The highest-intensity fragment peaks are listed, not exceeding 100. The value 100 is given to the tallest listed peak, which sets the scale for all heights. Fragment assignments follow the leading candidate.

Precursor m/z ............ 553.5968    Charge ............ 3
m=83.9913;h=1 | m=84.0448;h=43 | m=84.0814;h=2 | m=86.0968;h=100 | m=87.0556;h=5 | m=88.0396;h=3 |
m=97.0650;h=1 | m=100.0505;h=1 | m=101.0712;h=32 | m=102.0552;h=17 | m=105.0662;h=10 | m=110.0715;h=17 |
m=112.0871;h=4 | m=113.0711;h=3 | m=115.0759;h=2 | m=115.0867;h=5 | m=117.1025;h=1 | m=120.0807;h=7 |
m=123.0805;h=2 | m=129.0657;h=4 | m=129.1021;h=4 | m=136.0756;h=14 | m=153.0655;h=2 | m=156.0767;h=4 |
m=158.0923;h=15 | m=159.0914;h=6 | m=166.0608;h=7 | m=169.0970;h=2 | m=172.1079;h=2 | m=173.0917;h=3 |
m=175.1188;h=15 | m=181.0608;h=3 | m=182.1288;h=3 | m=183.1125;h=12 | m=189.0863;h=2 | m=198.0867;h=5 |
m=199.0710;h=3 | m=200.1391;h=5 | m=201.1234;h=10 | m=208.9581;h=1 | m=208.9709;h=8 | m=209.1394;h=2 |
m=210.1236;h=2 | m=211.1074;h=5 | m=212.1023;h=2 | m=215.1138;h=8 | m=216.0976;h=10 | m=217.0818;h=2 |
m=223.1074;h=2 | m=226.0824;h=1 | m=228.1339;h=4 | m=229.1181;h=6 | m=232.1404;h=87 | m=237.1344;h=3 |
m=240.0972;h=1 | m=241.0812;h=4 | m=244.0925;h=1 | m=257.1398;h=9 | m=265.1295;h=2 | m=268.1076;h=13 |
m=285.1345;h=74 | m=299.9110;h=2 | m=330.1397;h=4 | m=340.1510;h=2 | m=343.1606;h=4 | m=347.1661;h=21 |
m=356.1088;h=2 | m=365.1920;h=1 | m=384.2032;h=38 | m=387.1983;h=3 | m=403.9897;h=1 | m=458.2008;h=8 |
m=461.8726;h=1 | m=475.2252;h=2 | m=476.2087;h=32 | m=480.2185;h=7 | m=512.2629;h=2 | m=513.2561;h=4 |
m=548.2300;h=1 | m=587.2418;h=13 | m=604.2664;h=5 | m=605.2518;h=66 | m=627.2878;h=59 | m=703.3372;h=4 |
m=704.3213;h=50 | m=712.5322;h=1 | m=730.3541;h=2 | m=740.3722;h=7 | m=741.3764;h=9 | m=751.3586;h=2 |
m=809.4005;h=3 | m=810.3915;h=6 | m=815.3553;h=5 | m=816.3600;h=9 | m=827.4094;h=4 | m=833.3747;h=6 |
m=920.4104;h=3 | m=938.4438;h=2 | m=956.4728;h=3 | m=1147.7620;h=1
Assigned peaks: 175.1188 y1, 232.1404 y2, 347.1661 y3, 476.2087 y4, 605.2518 y5, 704.3213 y6, 285.1345 b2, 384.2032 b3, 512.2629 b4, 627.2878 b5, 740.3722 b6, 827.4094 b7, 158.0923 y1-NH3, 215.1138 y2-NH3, 330.1397 y3-NH3, 458.2008 y4-H2O, 587.2418 y5-H2O, 815.3553 y7-NH3, 809.4005 b7-H2O, 938.4438 b8-NH3, 257.1398 a2, 183.1125 internal-LS-H2O, 198.0867 internal-SQ-H2O, 200.1391 internal-VQ-CO, 201.1234 internal-LS, 209.1394 internal-HV-CO, 216.0976 internal-SQ, 228.1339 internal-VQ, 229.1181 internal-N(+0.98)L, 237.1344 internal-HV, 244.0925 internal-QN(+0.98), 343.1606 internal-VQN(+0.98), 365.1920 internal-HVQ, 480.2185 internal-HVQN(+0.98), 84.0448 imm(E-H2O), 86.0968 imm(L/I), 88.0396 imm(D), 101.0712 imm(Q), 102.0552 imm(E), 110.0715 imm(H), 112.0871 imm(R-NH3), 120.0807 imm(F)
Proposed sequence: FHVQN(+0.98)LSQVEQ(+0.98)DGR
Certainty: 0.95
Molecular formula: C70H107N21O26 | Monoisotopic mass: 1657.7696 Da | Precursor error: -0.6 ppm | Explained intensity: 80% | Backbone bonds with an ion: 12 of 13 | Neutral mass: 1657.769 Da | Residues the ladder does not order: F1-H2

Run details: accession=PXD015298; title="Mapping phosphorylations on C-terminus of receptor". The sample: organism: Spodoptera frugiperda; extract: in-gel tryptic digest. Digestion of the proteins employed trypsin. MS instrument: Q Exactive HF. Fragment peaks have been charge-reduced to 1+ wherever their charge could be determined.